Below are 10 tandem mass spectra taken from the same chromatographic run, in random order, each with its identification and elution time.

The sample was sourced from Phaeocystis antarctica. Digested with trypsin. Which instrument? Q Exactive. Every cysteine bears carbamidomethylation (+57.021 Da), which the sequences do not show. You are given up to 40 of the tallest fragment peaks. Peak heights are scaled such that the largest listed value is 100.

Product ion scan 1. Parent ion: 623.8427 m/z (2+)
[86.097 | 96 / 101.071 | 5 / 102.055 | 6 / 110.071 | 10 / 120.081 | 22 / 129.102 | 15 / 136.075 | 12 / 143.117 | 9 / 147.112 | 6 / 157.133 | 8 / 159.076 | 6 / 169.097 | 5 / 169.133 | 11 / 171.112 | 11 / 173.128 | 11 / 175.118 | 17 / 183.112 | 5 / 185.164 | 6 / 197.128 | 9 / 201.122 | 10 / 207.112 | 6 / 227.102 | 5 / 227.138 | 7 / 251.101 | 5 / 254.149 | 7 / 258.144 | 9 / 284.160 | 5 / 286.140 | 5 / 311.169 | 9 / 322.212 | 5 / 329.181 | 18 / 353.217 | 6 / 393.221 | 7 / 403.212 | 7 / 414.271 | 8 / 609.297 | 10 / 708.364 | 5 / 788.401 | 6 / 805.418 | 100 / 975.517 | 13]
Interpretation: ASLGLPVSEAFR
Certainty: 0.99
Fragment assignments:
Imm-L/I 86.097
Imm-E 102.055
Imm-F 120.081
internal LG-CO 143.117
b2 159.076
internal PV-CO 169.133
internal LG 171.112
internal SL-CO 173.128
y1 175.118
internal SL-H2O 183.112
internal PV 197.128
internal SL 201.122
b3-H2O 254.149
internal SLG 258.144
internal PVS 284.160
b4-H2O 311.169
b4 329.181
y3 393.221
y7^2 403.212
y5 609.297
y6 708.364
y7 805.418
y9 975.517
tR = 71.9 min

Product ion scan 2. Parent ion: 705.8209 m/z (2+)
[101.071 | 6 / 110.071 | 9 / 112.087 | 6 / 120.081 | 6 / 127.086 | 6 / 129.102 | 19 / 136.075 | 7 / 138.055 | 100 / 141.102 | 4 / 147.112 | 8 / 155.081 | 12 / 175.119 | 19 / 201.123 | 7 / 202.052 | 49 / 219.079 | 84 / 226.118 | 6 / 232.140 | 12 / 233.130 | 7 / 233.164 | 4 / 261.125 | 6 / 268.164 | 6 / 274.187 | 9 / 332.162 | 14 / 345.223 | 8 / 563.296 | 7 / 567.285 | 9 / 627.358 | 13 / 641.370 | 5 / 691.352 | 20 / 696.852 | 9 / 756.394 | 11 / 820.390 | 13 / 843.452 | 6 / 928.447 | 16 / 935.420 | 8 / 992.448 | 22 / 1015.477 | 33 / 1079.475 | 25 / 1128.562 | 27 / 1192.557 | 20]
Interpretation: AM[Oxidation]LSGDEGAAM[Oxidation]LGR
Certainty: 0.99
Fragment assignments:
Imm-R-NH3 112.087
b2-CH4SO 155.081
y1 175.119
b2 219.079
y2 232.140
b3-CH4SO 268.164
b3 332.162
y3 345.223
y5 563.296
y7-CH4SO 627.358
y7 691.352
y8-CH4SO 756.394
y8 820.390
y10-CH4SO 928.447
y9 935.420
y10 992.448
y11-CH4SO 1015.477
y11 1079.475
y12-CH4SO 1128.562
y12 1192.557
tR = 30.6 min

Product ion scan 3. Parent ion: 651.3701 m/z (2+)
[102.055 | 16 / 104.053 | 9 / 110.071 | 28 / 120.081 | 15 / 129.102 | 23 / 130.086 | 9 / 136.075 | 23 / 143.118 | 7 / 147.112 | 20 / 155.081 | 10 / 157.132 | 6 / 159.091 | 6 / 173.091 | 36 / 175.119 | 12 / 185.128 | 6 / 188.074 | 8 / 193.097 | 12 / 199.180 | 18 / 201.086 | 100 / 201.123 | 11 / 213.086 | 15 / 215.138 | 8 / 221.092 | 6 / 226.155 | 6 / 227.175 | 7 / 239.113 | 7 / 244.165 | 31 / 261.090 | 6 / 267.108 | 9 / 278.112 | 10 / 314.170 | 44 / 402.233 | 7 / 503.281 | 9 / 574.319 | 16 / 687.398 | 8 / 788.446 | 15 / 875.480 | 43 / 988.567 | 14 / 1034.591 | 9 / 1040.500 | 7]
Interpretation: AELLSTLATSAPK
Certainty: 0.99
Fragment assignments:
Imm-E 102.055
y1-H2O 129.102
y1-NH3 130.086
y1 147.112
internal LA-CO 157.132
a2 173.091
internal LA 185.128
internal LL-CO 199.180
b2 201.086
internal LS 201.123
internal TL 215.138
y2-H2O 226.155
internal LL 227.175
y2 244.165
b3 314.170
y4 402.233
y5 503.281
y6 574.319
y7 687.398
y8 788.446
y9 875.480
y10 988.567
tR = 62.9 min

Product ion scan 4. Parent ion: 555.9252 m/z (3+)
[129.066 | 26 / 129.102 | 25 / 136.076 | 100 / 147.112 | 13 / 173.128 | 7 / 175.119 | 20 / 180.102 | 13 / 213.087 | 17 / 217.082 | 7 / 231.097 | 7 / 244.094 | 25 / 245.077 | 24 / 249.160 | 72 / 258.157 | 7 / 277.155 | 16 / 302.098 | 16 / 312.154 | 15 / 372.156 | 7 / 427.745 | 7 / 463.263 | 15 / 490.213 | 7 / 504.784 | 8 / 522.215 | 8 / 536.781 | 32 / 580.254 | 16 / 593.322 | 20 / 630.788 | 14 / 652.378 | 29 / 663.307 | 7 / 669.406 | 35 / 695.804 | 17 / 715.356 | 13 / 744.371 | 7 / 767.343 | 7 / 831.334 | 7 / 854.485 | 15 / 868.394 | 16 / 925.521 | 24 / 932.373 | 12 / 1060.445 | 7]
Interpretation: LYETVQTNHEEM[Oxidation]R
Certainty: 0.90
Fragment assignments:
Imm-Y 136.076
y1 175.119
a2 249.160
y2-CH4SO 258.157
b2 277.155
y8-NH3^2 522.215
y9^2 580.254
y10^2 630.788
y6-CH4SO 767.343
y6 831.334
y7-CH4SO 868.394
y7 932.373
y8 1060.445
tR = 23.5 min

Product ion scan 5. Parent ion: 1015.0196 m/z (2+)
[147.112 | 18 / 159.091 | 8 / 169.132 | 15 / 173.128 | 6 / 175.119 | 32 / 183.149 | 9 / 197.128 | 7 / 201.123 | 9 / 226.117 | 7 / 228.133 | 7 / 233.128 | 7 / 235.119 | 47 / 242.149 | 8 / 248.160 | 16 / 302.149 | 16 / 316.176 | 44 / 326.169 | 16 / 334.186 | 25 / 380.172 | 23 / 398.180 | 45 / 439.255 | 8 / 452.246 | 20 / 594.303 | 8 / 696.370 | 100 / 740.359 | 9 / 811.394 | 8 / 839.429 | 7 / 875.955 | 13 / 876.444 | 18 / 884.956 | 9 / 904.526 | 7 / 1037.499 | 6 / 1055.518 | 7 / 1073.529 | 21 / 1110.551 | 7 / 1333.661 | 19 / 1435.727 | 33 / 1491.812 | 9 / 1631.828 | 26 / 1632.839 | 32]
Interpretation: YPHPVPLDLWDPFGFTK
Certainty: 0.90
Fragment assignments:
y1 147.112
Imm-W 159.091
internal PV-CO 169.132
internal PV 197.128
a2 233.128
internal PH 235.119
y2 248.160
internal PFG 302.149
internal PLD 326.169
internal HPV 334.186
b3-H2O 380.172
b3 398.180
internal PLDL 439.255
y4 452.246
b5 594.303
y6 696.370
internal PLDLWD 740.359
y7 811.394
y15-H2O^2 875.955
y15-NH3^2 876.444
y15^2 884.956
y9 1110.551
b11 1333.661
y12 1435.727
y14 1631.828
y14+i 1632.839
tR = 107.0 min

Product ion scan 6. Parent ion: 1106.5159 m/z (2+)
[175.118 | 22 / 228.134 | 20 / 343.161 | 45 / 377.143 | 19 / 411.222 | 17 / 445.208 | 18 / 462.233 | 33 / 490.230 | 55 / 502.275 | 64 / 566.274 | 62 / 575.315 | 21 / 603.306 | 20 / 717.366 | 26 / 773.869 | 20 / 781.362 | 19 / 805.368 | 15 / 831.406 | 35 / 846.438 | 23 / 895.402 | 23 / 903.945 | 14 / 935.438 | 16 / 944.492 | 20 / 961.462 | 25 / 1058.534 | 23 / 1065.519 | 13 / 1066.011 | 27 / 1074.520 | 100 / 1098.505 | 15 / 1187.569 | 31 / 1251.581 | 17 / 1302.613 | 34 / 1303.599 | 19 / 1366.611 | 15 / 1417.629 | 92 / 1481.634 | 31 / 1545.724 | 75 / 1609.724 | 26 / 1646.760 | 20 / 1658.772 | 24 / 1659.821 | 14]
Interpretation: GGLDFLKDDENINSQPFM[Oxidation]R
Certainty: 0.99
Fragment assignments:
y1 175.118
b3 228.134
b4 343.161
a5 462.233
b5 490.230
y4-CH4SO 502.275
y4 566.274
a6 575.315
b6 603.306
y6-CH4SO 717.366
y6 781.362
y13^2 805.368
y7-CH4SO 831.406
b8 846.438
y7 895.402
y15^2 935.438
y8-CH4SO 944.492
b9 961.462
y9-CH4SO 1058.534
precursor-CH4SO^2 1074.520
y10 1251.581
y11-CH4SO 1302.613
y11 1366.611
y12-CH4SO 1417.629
y12 1481.634
y13-CH4SO 1545.724
y13 1609.724
b15 1646.760
tR = 77.9 min

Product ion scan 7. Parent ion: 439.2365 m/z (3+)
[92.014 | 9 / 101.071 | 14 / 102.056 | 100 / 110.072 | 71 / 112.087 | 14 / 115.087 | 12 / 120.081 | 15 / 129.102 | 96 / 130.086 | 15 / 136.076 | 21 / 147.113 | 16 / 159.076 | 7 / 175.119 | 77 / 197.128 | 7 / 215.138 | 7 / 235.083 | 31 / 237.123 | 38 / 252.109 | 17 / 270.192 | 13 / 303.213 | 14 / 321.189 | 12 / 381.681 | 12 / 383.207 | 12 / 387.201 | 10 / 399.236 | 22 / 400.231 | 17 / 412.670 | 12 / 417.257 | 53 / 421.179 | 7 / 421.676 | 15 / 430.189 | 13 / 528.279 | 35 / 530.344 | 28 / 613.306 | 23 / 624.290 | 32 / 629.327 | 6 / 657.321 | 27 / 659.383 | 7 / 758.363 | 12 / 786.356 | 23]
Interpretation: RIEEEEINKR
Certainty: 0.99
Fragment assignments:
Imm-E 102.056
Imm-R-NH3 112.087
y1 175.119
b2 270.192
y2 303.213
y5-H2O^2 321.189
y9^3 387.201
b3 399.236
y3-NH3 400.231
y3 417.257
b4 528.279
y4 530.344
a5 629.327
b5 657.321
y5 659.383
a6 758.363
b6 786.356
tR = 22.8 min

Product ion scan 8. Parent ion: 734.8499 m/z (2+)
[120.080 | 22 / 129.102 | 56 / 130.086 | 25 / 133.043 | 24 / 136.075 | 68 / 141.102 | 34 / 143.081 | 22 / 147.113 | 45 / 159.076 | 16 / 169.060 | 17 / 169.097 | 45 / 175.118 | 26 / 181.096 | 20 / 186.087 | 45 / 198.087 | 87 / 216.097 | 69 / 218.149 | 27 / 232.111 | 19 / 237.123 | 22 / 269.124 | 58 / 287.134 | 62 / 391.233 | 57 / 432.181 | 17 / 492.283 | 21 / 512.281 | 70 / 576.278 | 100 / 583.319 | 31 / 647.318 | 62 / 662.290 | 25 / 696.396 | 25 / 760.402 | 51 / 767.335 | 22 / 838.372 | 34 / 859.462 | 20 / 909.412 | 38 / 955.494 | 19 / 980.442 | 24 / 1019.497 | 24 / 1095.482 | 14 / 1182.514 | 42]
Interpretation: ANTYCVIAPNM[Oxidation]AK
Certainty: 0.99
Fragment assignments:
y1-H2O 129.102
y1-NH3 130.086
Imm-C(cam) 133.043
Imm-Y 136.075
internal AP-CO 141.102
y1 147.113
b2-NH3 169.060
internal AP 169.097
b2 186.087
internal NT-H2O 198.087
internal NT 216.097
y2 218.149
b3-H2O 269.124
b3 287.134
b4-H2O 432.181
y5-CH4SO 512.281
y5 576.278
y6-CH4SO 583.319
y6 647.318
y7 760.402
y8 859.462
y9-CH4SO 955.494
y9 1019.497
tR = 33.8 min

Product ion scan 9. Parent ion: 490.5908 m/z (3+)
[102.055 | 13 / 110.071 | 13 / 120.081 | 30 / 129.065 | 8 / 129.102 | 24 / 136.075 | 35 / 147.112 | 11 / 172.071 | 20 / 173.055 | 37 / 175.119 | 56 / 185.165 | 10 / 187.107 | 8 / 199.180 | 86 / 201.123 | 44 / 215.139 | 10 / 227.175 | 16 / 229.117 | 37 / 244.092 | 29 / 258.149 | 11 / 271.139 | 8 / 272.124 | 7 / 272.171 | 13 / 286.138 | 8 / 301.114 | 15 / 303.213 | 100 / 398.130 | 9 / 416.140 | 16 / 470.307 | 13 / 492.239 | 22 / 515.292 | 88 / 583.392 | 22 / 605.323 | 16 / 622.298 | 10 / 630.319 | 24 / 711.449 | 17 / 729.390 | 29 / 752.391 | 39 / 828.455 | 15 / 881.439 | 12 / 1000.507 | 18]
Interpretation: LLDGAGDVVDPDKR
Certainty: 0.99
Fragment assignments:
internal GA 129.065
internal DG 173.055
y1 175.119
a2 199.180
internal LD-CO 201.123
b2 227.175
internal LD 229.117
internal DGA 244.092
y4^2 258.149
internal GDV 272.124
internal LDG 286.138
internal DGAG 301.114
y2 303.213
y9-NH3^2 492.239
y4 515.292
y12^2 622.298
y5 630.319
y6 729.390
y7 828.455
y9 1000.507
tR = 40.2 min

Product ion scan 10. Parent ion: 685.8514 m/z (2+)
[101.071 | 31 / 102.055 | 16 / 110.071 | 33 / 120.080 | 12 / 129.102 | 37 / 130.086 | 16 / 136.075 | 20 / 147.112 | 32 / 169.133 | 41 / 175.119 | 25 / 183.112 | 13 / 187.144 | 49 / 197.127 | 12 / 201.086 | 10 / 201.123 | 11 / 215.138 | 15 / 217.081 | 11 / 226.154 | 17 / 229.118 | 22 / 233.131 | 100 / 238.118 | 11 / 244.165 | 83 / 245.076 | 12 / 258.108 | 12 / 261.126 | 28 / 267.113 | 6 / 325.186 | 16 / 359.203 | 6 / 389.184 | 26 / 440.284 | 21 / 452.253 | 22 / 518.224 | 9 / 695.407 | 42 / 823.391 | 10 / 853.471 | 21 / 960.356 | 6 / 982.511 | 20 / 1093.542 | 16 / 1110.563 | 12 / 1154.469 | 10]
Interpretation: M[Oxidation]IQEGTPSAPVPK
Certainty: 0.99
Fragment assignments:
Imm-Q 101.071
Imm-E 102.055
y1-H2O 129.102
y1-NH3 130.086
y1 147.112
b2-CH4SO 197.127
y2-H2O 226.154
a2 233.131
y2 244.165
internal QE 258.108
b2 261.126
b3-CH4SO 325.186
b3 389.184
y4 440.284
b4 518.224
y7 695.407
y9 853.471
y10 982.511
y11-NH3 1093.542
y11 1110.563
tR = 28.8 min